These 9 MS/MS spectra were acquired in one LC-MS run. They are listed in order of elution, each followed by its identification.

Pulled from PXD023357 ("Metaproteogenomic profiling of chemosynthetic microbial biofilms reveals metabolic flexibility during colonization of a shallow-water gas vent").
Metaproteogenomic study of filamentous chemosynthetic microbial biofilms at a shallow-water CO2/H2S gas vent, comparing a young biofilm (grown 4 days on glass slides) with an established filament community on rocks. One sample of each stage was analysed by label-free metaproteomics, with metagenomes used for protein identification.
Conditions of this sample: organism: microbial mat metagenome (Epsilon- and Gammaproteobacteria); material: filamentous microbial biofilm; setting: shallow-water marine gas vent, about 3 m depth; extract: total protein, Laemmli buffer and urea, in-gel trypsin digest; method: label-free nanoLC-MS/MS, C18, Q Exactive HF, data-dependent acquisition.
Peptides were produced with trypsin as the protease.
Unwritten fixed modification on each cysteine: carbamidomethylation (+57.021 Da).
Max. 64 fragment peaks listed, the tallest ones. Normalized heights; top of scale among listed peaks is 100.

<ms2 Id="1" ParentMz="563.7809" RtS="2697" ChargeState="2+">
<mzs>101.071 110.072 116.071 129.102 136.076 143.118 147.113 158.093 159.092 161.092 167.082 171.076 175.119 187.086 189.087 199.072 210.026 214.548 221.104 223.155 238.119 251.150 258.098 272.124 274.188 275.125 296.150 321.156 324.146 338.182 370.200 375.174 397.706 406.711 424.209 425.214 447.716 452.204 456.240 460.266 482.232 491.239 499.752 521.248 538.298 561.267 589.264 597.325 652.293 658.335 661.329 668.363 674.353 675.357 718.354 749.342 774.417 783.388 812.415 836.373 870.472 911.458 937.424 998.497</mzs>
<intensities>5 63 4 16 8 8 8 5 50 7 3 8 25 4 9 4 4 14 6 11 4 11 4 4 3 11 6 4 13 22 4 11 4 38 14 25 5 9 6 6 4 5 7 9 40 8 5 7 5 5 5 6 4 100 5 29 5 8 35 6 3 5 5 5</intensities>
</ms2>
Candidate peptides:
1. GAWHHISYR (firm)
Modified residues: none
Neutral mass: 1125.547 Da
Marked peaks: 101.07 is a2; 110.07 is immonium H; 136.08 is immonium Y; 158.09 is y1-NH3; 159.09 is immonium W; 175.12 is y1; 223.16 is int(HI-CO); 251.15 is int(HI); 275.13 is int(HH); 296.15 is int(WH-CO); 321.16 is y2-NH3; 324.15 is int(WH); 338.18 is y2; 397.71 is y6-H2O^2; 406.71 is y6^2; 424.21 is a4; 425.21 is y3; 452.20 is b4; 491.24 is y7-NH3^2; 499.75 is y7^2; 538.30 is y4; 561.27 is a5; 589.26 is b5; 658.34 is y5-NH3; 675.36 is y5; 812.42 is y6; 998.50 is y7

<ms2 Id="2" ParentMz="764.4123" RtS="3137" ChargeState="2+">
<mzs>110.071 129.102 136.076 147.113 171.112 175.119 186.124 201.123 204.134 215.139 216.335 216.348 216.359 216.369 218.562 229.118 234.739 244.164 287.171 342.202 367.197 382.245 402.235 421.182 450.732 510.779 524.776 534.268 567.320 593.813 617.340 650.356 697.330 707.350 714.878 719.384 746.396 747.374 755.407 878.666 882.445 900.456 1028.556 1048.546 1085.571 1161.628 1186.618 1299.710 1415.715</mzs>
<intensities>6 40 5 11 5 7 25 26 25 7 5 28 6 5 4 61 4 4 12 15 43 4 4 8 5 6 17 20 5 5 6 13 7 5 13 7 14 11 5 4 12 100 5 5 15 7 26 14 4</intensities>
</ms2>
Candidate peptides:
1. VELTGKPGEHIYGK (firm)
Modified residues: none
Neutral mass: 1526.810 Da
Marked peaks: 110.07 is immonium H; 129.10 is y1-H2O; 136.08 is immonium Y; 147.11 is y1; 186.12 is y2-H2O; 201.12 is a2; 204.13 is y2; 215.14 is int(LT); 229.12 is b2; 287.17 is int(TGK); 342.20 is b3; 367.20 is y3; 421.18 is int(PGEH); 450.73 is y8^2; 524.78 is b10^2; 534.27 is int(PGEHI); 593.81 is y11^2; 617.34 is y5; 650.36 is y12^2; 697.33 is int(PGEHIY); 714.88 is y13^2; 755.41 is precursor-H2O^2; 882.45 is y8-H2O; 900.46 is y8; 1028.56 is y9; 1048.55 is b10; 1085.57 is y10; 1161.63 is b11; 1186.62 is y11; 1299.71 is y12

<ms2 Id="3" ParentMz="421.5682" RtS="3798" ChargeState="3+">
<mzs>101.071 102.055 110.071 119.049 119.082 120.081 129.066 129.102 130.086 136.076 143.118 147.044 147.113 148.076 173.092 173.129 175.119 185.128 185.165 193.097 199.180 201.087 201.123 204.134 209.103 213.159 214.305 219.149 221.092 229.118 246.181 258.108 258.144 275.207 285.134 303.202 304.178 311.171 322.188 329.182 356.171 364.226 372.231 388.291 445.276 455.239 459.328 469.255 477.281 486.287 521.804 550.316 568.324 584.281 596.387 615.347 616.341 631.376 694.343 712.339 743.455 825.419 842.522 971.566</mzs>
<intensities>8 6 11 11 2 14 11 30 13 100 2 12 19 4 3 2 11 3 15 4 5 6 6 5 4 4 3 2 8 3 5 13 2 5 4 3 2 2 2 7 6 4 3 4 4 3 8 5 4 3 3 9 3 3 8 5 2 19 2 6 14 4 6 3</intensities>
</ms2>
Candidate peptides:
1. YGAEVFHALKK (firm)
Modified residues: none
Neutral mass: 1261.683 Da
Marked peaks: 101.07 is int(GA-CO); 102.06 is immonium E; 110.07 is immonium H; 120.08 is immonium F; 129.07 is int(GA); 129.10 is y1-H2O; 130.09 is y1-NH3; 136.08 is immonium Y; 147.11 is y1; 173.09 is int(AE-CO); 185.13 is int(AL); 193.10 is a2; 201.09 is int(AE); 201.12 is int(EV-CO); 209.10 is int(HA); 221.09 is b2; 229.12 is int(EV); 258.11 is int(GAE); 275.21 is y2; 285.13 is int(FH); 322.19 is int(HAL); 356.17 is int(FHA); 372.23 is y6^2; 388.29 is y3; 455.24 is int(VFHA); 459.33 is y4; 469.26 is int(FHAL); 477.28 is y8-H2O^2; 486.29 is y8^2; 521.80 is y9^2; 550.32 is y10^2; 596.39 is y5; 743.46 is y6; 842.52 is y7; 971.57 is y8

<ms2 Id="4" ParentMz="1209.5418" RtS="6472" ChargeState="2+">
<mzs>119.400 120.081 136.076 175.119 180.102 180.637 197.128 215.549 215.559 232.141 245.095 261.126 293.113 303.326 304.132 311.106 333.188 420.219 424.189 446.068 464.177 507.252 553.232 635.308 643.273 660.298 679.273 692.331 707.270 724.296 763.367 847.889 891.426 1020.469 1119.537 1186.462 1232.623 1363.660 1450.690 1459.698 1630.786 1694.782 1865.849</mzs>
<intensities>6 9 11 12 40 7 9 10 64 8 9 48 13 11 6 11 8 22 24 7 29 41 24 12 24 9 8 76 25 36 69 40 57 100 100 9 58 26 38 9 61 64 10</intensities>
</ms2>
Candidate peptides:
1. LM[Oxidation]YEGNPM[Oxidation]SMIVEQAGGASSTGR (firm)
Modified residues: oxidation on M2 and oxidation on M8
Neutral mass: 2417.069 Da
Marked peaks: 136.08 is immonium Y; 175.12 is y1; 197.13 is b2-CH4SO; 232.14 is y2; 245.10 is int(PM[Oxidation]); 261.13 is b2; 293.11 is int(YE); 311.11 is int(M[Oxidation]Y); 333.19 is y3; 420.22 is y4; 424.19 is b3; 464.18 is int(YEGN); 507.25 is y5; 553.23 is b4; 635.31 is y7; 660.30 is b6-CH4SO; 692.33 is y8; 707.27 is b6-NH3; 724.30 is b6; 763.37 is y9; 847.89 is y17^2; 891.43 is y10; 1020.47 is y11; 1119.54 is y12; 1186.46 is b10; 1232.62 is y13; 1363.66 is y14; 1450.69 is y15; 1630.79 is y17-CH4SO; 1694.78 is y17; 1865.85 is y19

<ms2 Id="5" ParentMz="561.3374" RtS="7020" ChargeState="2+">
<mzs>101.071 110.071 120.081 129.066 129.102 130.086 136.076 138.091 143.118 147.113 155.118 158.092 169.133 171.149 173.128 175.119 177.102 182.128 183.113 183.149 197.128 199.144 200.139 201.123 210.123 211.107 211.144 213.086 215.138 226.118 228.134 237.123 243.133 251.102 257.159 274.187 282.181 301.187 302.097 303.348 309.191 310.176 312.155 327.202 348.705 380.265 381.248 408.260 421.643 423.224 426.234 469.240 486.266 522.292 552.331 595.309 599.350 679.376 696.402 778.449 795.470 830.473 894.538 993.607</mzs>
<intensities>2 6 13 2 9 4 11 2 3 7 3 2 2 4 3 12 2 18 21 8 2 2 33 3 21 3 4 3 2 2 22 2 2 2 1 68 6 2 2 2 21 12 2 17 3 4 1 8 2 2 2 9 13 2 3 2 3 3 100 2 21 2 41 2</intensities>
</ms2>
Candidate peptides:
1. QVVVPLPDVR (firm)
Modified residues: none
Neutral mass: 1120.660 Da
Marked peaks: 101.07 is a1; 158.09 is y1-NH3; 169.13 is int(VP-CO); 171.15 is int(VV-CO); 175.12 is y1; 183.15 is int(PL-CO); 197.13 is int(VP); 199.14 is int(VV); 200.14 is a2; 210.12 is b2-H2O; 211.11 is b2-NH3; 211.14 is int(PL); 213.09 is int(PD); 228.13 is b2; 257.16 is y2-NH3; 274.19 is y2; 309.19 is b3-H2O; 310.18 is b3-NH3; 312.16 is int(PDV); 327.20 is b3; 348.71 is y6^2; 408.26 is b4-H2O; 423.22 is int(PLPD); 469.24 is y4-NH3; 486.27 is y4; 522.29 is int(PLPDV); 552.33 is precursor-H2O^2; 599.35 is y5; 679.38 is y6-NH3; 696.40 is y6; 778.45 is y7-NH3; 795.47 is y7; 830.47 is b8-H2O; 894.54 is y8; 993.61 is y9

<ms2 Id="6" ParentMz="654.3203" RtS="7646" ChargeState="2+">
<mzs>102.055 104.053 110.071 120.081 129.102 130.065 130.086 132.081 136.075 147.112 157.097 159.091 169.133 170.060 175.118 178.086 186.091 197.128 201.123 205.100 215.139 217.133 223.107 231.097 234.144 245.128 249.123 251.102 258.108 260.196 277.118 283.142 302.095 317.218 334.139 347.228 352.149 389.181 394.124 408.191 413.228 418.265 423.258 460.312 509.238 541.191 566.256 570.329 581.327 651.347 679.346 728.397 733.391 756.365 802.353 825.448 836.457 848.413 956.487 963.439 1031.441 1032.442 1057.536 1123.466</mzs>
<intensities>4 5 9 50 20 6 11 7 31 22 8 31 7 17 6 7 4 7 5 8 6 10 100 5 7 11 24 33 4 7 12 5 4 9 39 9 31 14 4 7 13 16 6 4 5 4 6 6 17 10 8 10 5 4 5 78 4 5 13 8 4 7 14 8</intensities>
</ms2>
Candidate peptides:
1. SYTMPFYTGLK (firm)
Modified residues: none
Neutral mass: 1306.626 Da
Marked peaks: 104.05 is immonium M; 120.08 is immonium F; 129.10 is y1-H2O; 130.09 is y1-NH3; 136.08 is immonium Y; 147.11 is y1; 217.13 is int(PF-CO); 223.11 is a2; 245.13 is int(PF); 251.10 is b2; 260.20 is y2; 317.22 is y3; 334.14 is b3-H2O; 352.15 is b3; 408.19 is int(PFY); 413.23 is y7^2; 418.27 is y4; 509.24 is int(PFYT); 566.26 is int(PFYTG); 581.33 is y5; 679.35 is int(PFYTGL); 728.40 is y6; 825.45 is y7; 956.49 is y8; 1057.54 is y9

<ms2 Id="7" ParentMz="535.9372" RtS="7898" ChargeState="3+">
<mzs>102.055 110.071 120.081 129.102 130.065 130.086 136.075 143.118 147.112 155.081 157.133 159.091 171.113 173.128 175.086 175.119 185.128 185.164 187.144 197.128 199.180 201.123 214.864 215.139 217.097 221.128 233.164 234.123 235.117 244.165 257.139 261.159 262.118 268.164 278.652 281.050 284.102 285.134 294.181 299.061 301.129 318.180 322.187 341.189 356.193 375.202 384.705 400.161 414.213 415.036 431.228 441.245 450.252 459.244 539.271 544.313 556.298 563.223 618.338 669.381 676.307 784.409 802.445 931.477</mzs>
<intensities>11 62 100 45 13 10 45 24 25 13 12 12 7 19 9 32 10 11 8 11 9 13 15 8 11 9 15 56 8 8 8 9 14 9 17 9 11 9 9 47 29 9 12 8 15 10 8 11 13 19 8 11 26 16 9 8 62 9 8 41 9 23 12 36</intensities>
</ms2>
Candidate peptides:
1. NFIYHFDIPHFR (firm)
Modified residues: none
Neutral mass: 1604.790 Da
Marked peaks: 110.07 is immonium H; 120.08 is immonium F; 136.08 is immonium Y; 175.12 is y1; 233.16 is int(FI-CO); 234.12 is a2; 235.12 is int(PH); 257.14 is int(HF-CO); 261.16 is int(FI); 262.12 is b2; 278.65 is y4^2; 285.13 is int(HF); 301.13 is int(YH); 322.19 is y2; 375.20 is b3; 400.16 is int(HFD); 414.21 is int(IYH); 459.24 is y3; 539.27 is y4-NH3; 556.30 is y4; 563.22 is int(YHFD); 669.38 is y5; 784.41 is y6; 931.48 is y7

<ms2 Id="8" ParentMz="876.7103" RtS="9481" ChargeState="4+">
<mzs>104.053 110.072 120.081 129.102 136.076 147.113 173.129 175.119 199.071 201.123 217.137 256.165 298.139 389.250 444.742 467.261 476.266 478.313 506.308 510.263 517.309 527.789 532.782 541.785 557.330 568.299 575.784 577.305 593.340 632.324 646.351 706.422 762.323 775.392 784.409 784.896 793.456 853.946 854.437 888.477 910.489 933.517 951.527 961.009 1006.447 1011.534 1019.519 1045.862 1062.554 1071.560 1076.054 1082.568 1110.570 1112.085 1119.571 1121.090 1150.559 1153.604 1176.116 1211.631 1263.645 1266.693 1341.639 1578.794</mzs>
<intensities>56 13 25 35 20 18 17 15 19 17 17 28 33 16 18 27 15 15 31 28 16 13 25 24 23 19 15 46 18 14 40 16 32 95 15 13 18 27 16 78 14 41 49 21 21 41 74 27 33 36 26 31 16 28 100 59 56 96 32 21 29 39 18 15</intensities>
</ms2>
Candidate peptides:
1. VGVLHSLSGTMAISETTLKDTMLMLIDEQNKK (firm)
Modified residues: none
Neutral mass: 3502.812 Da
Marked peaks: 104.05 is immonium M; 110.07 is immonium H; 129.10 is a2; 147.11 is y1; 173.13 is int(SL-CO); 201.12 is int(SL); 256.17 is b3; 389.25 is y3; 467.26 is b10-H2O^2; 476.27 is b10^2; 478.31 is a5; 506.31 is b5; 517.31 is y4; 532.78 is b11-H2O^2; 541.79 is b11^2; 568.30 is b12-H2O^2; 577.31 is b12^2; 593.34 is b6; 646.35 is y5; 706.42 is b7; 784.41 is y20^3; 793.46 is b8; 853.95 is y14^2; 910.49 is y15^2; 933.52 is b10-H2O; 951.53 is b10; 961.01 is y16^2; 1011.53 is y17^2; 1045.86 is y28^3; 1062.55 is b21-H2O^2; 1071.56 is b21^2; 1076.05 is y18^2; 1082.57 is b11; 1110.57 is y19-H2O^2; 1119.57 is y19^2; 1153.60 is b12; 1176.12 is y20^2; 1211.63 is y21^2; 1266.69 is b13; 1578.79 is y13

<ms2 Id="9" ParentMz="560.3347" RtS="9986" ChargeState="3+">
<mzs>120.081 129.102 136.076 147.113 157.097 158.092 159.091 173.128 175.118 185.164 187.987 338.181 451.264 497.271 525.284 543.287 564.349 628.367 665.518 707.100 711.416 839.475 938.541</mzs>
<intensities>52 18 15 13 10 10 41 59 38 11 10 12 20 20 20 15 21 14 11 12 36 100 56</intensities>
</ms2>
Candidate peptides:
1. SIGTGVILVGAFLLYR (firm)
Modified residues: none
Neutral mass: 1677.982 Da
Marked peaks: 120.08 is immonium F; 129.10 is int(GV-CO); 136.08 is immonium Y; 157.10 is int(GV); 158.09 is y1-NH3; 173.13 is a2; 175.12 is y1; 338.18 is y2; 451.26 is y3; 497.27 is b6-H2O; 564.35 is y4; 628.37 is b7; 711.42 is y5; 839.48 is y7; 938.54 is y8